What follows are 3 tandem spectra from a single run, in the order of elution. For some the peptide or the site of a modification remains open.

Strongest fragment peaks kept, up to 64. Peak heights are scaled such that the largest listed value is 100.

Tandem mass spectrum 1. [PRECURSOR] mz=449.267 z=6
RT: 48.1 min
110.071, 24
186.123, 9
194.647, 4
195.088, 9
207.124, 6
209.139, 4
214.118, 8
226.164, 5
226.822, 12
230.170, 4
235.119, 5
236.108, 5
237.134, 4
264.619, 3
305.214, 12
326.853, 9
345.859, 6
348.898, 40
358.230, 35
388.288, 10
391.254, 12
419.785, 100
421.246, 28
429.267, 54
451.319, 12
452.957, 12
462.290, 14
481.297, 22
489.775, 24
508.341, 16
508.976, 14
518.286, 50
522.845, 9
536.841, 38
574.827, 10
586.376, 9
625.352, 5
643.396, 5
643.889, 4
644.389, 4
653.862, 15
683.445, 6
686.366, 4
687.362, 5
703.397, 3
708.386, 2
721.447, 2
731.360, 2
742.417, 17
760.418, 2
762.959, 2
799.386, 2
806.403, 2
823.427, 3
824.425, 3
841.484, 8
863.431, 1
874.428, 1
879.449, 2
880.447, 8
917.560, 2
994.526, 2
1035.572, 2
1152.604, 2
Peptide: [TMTpro]-TK[TMTpro]PHVNVGTIGHVD[Dehydrated]HGK[TMTpro]
ID confidence: fairly confident
Molecular formula: C102[13C]21H199N29[15N]6O31
Share of listed intensity explained: 77%
What each peak is:
- 110.071: imm H
- 186.123: int(VN-CO)
- 195.088: int(GH)
- 207.124: int(PH-CO)
- 209.139: int(HV-CO)
- 214.118: int(VN)
- 226.164: y1²⁺
- 235.119: int(PH)
- 237.134: int(HV)
- 305.214: intact tag
- 326.853: y6³⁺
- 345.859: y7³⁺
- 358.230: b4³⁺
- 391.254: b5³⁺
- 419.785: b2²⁺
- 421.246: y5²⁺
- 429.267: b6³⁺
- 451.319: y1
- 462.290: b7³⁺
- 481.297: b8³⁺
- 489.775: y6²⁺
- 508.341: y2
- 518.286: y7²⁺
- 536.841: b4²⁺
- 574.827: y8²⁺
- 586.376: b5²⁺
- 625.352: y9²⁺
- 643.396: b6²⁺
- 653.862: y10²⁺
- 703.397: y11²⁺
- 721.447: b8²⁺
- 742.417: y4
- 760.418: y12²⁺
- 762.959: b9-H2O²⁺
- 841.484: y5
- 1035.572: y7

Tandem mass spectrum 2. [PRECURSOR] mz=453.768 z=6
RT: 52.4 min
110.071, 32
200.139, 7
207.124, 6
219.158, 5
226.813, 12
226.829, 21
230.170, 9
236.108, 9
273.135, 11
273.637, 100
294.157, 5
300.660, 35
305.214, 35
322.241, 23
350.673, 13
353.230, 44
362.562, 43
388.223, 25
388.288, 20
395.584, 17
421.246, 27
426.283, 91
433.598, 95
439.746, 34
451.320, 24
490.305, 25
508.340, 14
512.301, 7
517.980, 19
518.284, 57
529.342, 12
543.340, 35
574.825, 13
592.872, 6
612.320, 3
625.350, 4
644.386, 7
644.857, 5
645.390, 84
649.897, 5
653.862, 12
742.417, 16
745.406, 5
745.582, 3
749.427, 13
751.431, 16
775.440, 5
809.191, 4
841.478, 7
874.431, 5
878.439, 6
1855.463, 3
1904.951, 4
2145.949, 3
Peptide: [TMTpro]-NK[TMTpro]PHVNIGTIGHVD[Dehydrated]HGK[TMTpro]
ID confidence: fairly confident
Molecular formula: C103[13C]21H200N30[15N]6O31
Share of listed intensity explained: 50%
Taxon: Bdellovibrio bacteriovorus
What each peak is:
- 110.071: imm H
- 294.157: int(GHV)
- 305.214: intact tag
- 362.562: b4³⁺
- 395.584: b5³⁺
- 421.246: y5²⁺
- 426.283: b2²⁺
- 433.598: b6³⁺
- 451.320: y1
- 490.305: b8³⁺
- 508.340: y2
- 518.284: y7²⁺
- 543.340: b4²⁺
- 574.825: y8²⁺
- 592.872: b5²⁺
- 625.350: y9²⁺
- 644.857: y10-H2O²⁺
- 649.897: b6²⁺
- 653.862: y10²⁺
- 742.417: y4
- 841.478: y5

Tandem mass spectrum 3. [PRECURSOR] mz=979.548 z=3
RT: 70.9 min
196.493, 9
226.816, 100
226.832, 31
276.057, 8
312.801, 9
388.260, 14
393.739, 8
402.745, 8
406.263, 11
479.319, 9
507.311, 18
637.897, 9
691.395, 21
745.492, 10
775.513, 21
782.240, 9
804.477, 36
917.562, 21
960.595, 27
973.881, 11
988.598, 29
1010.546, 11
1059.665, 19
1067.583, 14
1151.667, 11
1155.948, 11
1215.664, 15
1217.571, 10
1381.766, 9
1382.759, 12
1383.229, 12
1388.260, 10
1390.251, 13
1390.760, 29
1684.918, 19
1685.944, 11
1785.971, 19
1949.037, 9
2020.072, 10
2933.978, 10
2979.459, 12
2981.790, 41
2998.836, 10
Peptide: [TMTpro]-TTPSIIAYTQD[Dehydrated]GETLVGQPAK[TMTpro]R
ID confidence: doubtful
Next best: [TMTpro]-TTPSIIAYTQDGET[Dehydrated]LVGQPAK[TMTpro]R (doubtful); [TMTpro]-TTPSIIAYTQDGE[Dehydrated]TLVGQPAK[TMTpro]R (doubtful); [TMTpro]-TTPSIIAYT[Dehydrated]QDGETLVGQPAK[TMTpro]R (doubtful)
The site of the modification is ambiguous.
What each peak is for the leading candidate:
- 388.260: y4²⁺
- 406.263: b1
- 479.319: a2
- 507.311: b2
- 691.395: b4
- 775.513: y4
- 804.477: b5
- 917.562: b6
- 960.595: y6
- 973.881: precursor-NH3³⁺
- 988.598: b7
- 1010.546: y16²⁺
- 1059.665: y7
- 1151.667: b8
- 1215.664: y20²⁺
- 1381.766: b21²⁺
- 1684.918: y13
- 1785.971: y14
- 1949.037: y15
- 2020.072: y16

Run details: Proteins were subjected to digestion with trypsin. MS instrument: Orbitrap Fusion Lumos.